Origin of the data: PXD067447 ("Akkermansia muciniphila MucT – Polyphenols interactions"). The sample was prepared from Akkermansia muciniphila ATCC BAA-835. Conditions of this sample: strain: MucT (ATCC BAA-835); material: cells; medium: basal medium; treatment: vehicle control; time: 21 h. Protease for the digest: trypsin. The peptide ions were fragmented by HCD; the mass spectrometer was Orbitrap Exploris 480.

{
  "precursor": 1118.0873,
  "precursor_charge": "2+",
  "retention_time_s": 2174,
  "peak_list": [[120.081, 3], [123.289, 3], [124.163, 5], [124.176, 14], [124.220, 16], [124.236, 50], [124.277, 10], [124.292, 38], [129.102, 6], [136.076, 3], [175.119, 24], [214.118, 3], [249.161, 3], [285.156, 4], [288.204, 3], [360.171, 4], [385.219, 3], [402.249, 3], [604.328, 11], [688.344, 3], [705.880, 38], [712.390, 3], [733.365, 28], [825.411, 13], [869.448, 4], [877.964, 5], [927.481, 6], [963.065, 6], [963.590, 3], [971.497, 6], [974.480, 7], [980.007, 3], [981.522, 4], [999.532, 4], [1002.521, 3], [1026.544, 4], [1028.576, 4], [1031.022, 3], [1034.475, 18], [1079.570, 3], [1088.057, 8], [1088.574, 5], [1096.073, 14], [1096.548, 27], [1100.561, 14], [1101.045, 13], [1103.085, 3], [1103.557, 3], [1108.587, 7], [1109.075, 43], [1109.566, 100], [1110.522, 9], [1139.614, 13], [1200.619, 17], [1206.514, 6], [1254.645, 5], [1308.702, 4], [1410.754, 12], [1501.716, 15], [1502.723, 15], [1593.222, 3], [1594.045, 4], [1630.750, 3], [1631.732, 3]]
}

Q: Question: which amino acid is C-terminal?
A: R (arginine).

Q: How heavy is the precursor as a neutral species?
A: 2234.160 Da, from (m/z − 1.00728) × 2.

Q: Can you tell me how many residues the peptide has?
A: The peptide is 18 residues long.

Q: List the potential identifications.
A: YLGFKTDRDIVSQFYNIR - 0.99

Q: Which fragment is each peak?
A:
| m/z | ion |
|---|---|
| 175.12 | y1 |
| 288.20 | y2 |
| 402.25 | y3 |
| 712.39 | y5 |
| 927.48 | y7 |
| 1026.54 | y8 |
| 1139.61 | y9 |
| 1254.65 | y10 |
| 1410.75 | y11 |
| 705.88 | y11^2 |
| 877.96 | y14^2 |
| 980.01 | y16^2 |
| 825.41 | b7 |
| 981.52 | b8 |
| 1096.55 | b9 |
| 1308.70 | b11 |
| 974.48 | b16^2 |
| 1031.02 | b17^2 |
| 385.22 | y3-NH3 |
| 869.45 | y14-NH3^2 |
| 971.50 | y16-NH3^2 |
| 249.16 | a2 |
| 1109.08 | prec-H2O^2 |
| 1109.57 | prec-NH3^2 |
| 120.08 | immonium F |
| 136.08 | immonium Y |
Probable second peptide in the scan: VNAFANALARGDWDEAGVAMR/2 at m/z 1117.54, with b2 214.12, b3 285.16, y6 604.33, b7 688.34, y7 733.37, y9 1034.48, b12 1200.62, b14 1501.72